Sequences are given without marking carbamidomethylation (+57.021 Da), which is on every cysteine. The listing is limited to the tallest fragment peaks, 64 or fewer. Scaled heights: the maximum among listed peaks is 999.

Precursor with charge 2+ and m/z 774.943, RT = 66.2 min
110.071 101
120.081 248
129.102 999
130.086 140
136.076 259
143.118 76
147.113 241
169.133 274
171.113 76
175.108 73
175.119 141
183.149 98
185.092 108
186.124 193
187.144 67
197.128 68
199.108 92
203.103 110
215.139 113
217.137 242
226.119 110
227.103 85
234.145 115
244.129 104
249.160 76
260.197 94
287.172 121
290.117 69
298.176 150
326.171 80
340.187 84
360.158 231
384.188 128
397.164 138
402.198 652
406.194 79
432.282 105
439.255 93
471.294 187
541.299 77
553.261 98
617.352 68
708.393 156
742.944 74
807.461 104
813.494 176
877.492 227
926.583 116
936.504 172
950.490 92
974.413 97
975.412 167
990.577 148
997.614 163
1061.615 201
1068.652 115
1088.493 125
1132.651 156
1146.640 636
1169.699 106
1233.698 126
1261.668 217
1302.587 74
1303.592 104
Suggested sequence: TTLTAAITM[Oxidation]VLNKR
Reliability: very strong, 99%
Other possibilities: none
PTMs: oxidation on M9; Elemental formula: C66H121N19O21S; Calculated monoisotopic mass: 1547.8705 Da; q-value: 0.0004; Precursor neutral mass: 1547.871 Da
Fragment ions:
175.119	y1
877.492	y7
990.577	y8
1061.615	y9
1132.651	y10
1233.698	y11
617.352	y11^2
203.103	b2
813.494	y7-64
926.583	y8-64
997.614	y9-64
1068.652	y10-64
1169.699	y11-64
185.092	b2-18
298.176	b3-18
541.299	b6-18
175.108	a2
742.944	precursor-64^2

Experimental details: Proteins were proteolysed with trypsin. Mass spectrometer Orbitrap Exploris 480, fragmentation HCD.